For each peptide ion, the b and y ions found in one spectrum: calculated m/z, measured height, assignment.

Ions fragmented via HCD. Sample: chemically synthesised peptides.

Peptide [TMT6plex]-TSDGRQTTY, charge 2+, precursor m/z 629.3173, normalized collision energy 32
182.081	9	y1+
283.129	11	y2+
331.218	11	b1+
373.703	18	b5++
384.177	3	y3+
418.250	6	b2+
437.733	8	b6++
488.256	12	b7++
512.235	4	y4+
533.277	90	b3+
538.780	15	b8++
590.298	7	b4+
725.358	100	y6+
746.399	5	b5+
840.385	4	y7+
927.417	18	y8+

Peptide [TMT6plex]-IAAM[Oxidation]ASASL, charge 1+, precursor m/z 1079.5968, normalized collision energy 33
219.134	4	y2+
343.254	71	b1+
414.291	85	b2+
485.328	100	b3+
632.364	39	b4+
703.401	23	b5+
790.433	26	b6+
861.470	16	b7+
948.502	12	b8+

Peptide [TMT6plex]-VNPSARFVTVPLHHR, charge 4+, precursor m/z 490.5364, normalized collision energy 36
156.593	3	y2++
175.119	100	y1+
225.122	35	y3++
281.664	6	y4++
312.178	57	y2+
329.239	20	b1+
330.190	27	y5++
427.756	25	b6++
443.282	41	b2+
449.237	96	y3+
479.783	3	y8++
501.290	19	b7++
540.334	3	b3+
550.824	32	b8++
553.317	1	y9++
562.321	39	y4+
601.348	86	b9++
627.366	5	b4+
650.882	29	b10++
659.374	81	y5+
698.403	4	b5+
699.409	9	b11++
755.951	3	b12++
824.480	3	b13++
859.490	3	y7+
1201.689	3	b9+

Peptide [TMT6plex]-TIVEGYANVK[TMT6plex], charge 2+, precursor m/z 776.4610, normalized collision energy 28
331.218	67	b1+
376.276	77	y1+
444.302	96	b2+
475.344	30	y2+
543.370	87	b3+
589.387	32	y3+
660.424	44	y4+
672.413	100	b4+
729.434	28	b5+
823.488	27	y5+
880.509	81	y6+
892.498	40	b6+
963.535	23	b7+
1009.552	67	y7+
1077.578	22	b8+
1108.620	74	y8+
1176.646	36	b9+
1221.704	46	y9+

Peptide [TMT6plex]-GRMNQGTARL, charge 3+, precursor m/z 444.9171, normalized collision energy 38
132.102	20	y1+
222.150	50	b2++
287.192	10	b1+
288.203	20	y2+
344.692	20	b4++
359.240	60	y3+
408.721	20	b5++
437.232	40	b6++
460.288	30	y4+
487.756	100	b7++
517.309	100	y5+
523.274	80	b8++
574.333	20	b3+
645.368	30	y6+
759.411	30	y7+
890.451	10	y8+

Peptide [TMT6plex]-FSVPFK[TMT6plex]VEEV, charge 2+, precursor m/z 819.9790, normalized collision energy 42
377.239	43	b1+
464.271	100	b2+
563.339	52	b3+
582.863	19	b6++
632.397	7	b7++
660.392	3	b4+
696.918	10	b8++
761.440	6	b9++
807.460	6	b5+
832.498	8	y5+
979.566	8	y6+
1076.619	34	y7+
1175.687	2	y8+
1262.719	3	y9+

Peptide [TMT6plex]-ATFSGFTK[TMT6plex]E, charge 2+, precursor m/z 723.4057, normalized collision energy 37
301.207	100	b1+
402.255	76	b2+
449.248	6	y6++
505.318	63	y2+
549.323	59	b3+
606.366	70	y3+
636.355	66	b4+
649.879	31	b8++
693.377	69	b5+
753.434	33	y4+
810.456	64	y5+
840.445	69	b6+
897.488	99	y6+
941.493	41	b7+
1044.556	50	y7+
1145.604	79	y8+

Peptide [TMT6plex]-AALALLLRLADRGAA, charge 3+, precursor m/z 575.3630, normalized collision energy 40
161.092	8	y2+
301.207	18	b1+
372.244	22	b2+
374.215	56	y4+
471.778	4	y9++
485.328	38	b3+
489.242	13	y5+
526.363	17	b8++
528.320	10	y10++
556.366	100	b4+
560.279	26	y6+
582.905	5	b9++
618.424	4	b10++
620.380	6	y12++
669.450	89	b5+
673.363	38	y7+
675.937	61	b11++
676.922	30	y13++
712.441	22	y14++
782.534	29	b6+

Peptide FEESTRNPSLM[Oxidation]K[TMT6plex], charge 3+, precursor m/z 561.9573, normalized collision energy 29
262.159	3	y2++
277.118	24	b2+
318.701	4	y3++
376.276	8	y1+
406.161	2	b3+
410.744	8	y5++
432.696	1	b7++
467.765	1	y6++
481.222	1	b8++
523.311	16	y2+
524.738	1	b9++
545.816	5	y7++
596.339	9	y8++
636.395	8	y3+
639.856	30	y9++
704.377	100	y10++
768.898	27	y11++
820.480	1	y5+
864.385	6	b7+
1048.469	2	b9+

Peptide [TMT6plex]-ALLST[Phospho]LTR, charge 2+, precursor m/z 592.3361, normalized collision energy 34
175.119	100	y1+
276.167	28	y2+
301.207	52	b1+
389.251	75	y3+
414.291	61	b2+
527.375	79	b3+
614.407	16	b4+

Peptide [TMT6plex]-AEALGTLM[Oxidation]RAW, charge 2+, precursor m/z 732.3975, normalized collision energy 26
205.097	9	y1+
301.207	35	b1+
430.250	63	b2+
432.235	11	y3+
501.287	44	b3+
594.834	83	b9++
614.371	59	b4+
630.353	100	b10++
671.393	22	b5+
772.440	37	b6+
850.424	50	y7+
885.524	35	b7+
963.508	23	y8+
1032.560	20	b8+
1034.545	52	y9+
1163.588	46	y10+